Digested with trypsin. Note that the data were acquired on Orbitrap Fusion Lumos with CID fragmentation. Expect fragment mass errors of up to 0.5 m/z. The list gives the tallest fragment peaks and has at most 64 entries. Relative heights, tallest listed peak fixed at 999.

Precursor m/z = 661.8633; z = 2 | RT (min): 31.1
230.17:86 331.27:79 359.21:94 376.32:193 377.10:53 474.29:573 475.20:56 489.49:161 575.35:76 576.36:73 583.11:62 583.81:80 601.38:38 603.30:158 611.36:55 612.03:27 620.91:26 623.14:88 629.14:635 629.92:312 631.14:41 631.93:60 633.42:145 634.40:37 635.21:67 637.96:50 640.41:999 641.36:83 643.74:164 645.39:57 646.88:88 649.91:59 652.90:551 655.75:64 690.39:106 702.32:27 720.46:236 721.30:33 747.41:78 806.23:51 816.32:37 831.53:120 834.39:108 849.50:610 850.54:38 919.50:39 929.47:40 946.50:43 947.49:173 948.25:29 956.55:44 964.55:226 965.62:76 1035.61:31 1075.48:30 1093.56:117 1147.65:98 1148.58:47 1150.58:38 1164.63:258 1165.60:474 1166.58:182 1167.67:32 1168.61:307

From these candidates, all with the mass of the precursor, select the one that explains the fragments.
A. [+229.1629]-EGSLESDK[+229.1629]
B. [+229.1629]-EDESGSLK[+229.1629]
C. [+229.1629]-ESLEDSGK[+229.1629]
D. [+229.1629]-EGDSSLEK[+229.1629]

Option B, [+229.1629]-EDESGSLK[+229.1629]. Looking at matched b and y ions, we get 4 for A, 14 for B, 5 for C and 4 for D.

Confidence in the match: 0.99
Fragment matches:
* 849.50 = y6
* 474.29 = b2
* 652.90 = precursor-H2O++
* 720.46 = y5
* 964.55 = y7
* 376.32 = y1
* 947.49 = b7
* 489.49 = y2
* 603.30 = b3
* 633.42 = y4
* 831.53 = y6-H2O
* 834.39 = b6
* 690.39 = b4
* 359.21 = b1
* 331.27 = a1
* 747.41 = b5
* 965.62 = y7 iso1
* 575.35 = a3
* 475.20 = b2 iso1
* 946.50 = y7-H2O
* 929.47 = b7-H2O
* 919.50 = a7
* 850.54 = y6 iso1
* 816.32 = b6-H2O
* 634.40 = y4 iso1
* 721.30 = y5 iso1